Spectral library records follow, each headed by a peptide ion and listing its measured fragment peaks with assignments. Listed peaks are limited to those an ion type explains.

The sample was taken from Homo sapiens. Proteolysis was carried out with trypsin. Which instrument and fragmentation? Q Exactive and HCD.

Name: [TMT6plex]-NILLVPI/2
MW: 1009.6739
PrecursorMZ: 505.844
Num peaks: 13
229.15 87 y2
230.17 7 cleaved tag
316.22 4 a1
344.21 32 b1
429.30 21 a2
457.30 61 b2
542.39 7 a3
553.35 1 b3-NH3
570.38 100 b3
655.47 8 a4
683.46 54 b4
754.54 3 a5
782.53 5 b5
Estimated probability: 95%

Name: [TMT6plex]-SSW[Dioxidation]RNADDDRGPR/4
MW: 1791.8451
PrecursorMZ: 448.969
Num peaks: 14
175.12 28 y1
230.17 16 cleaved tag
243.15 54 y4 2+
272.17 6 y2
300.66 100 y5 2+
329.19 27 y3
358.18 5 y6 2+
376.24 5 a2
404.23 6 b2
508.23 5 y9 2+
539.76 21 b7 2+
597.27 18 b8 2+
604.29 6 b3-H2O
622.30 9 b3
Estimated probability: 90%

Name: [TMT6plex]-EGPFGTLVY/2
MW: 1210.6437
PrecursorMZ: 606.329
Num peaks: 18
120.08 12 imm. F
136.08 13 imm. Y
182.08 15 y1
230.17 11 cleaved tag
281.15 6 y2
331.22 4 a1
359.21 13 b1
416.23 58 b2
513.29 3 b3
632.36 17 a4
660.36 44 b4
717.38 49 b5
790.43 38 a6
800.41 85 b6-H2O
818.42 100 b6
903.52 17 a7
913.50 6 b7-H2O
931.51 25 b7
Estimated probability: 99%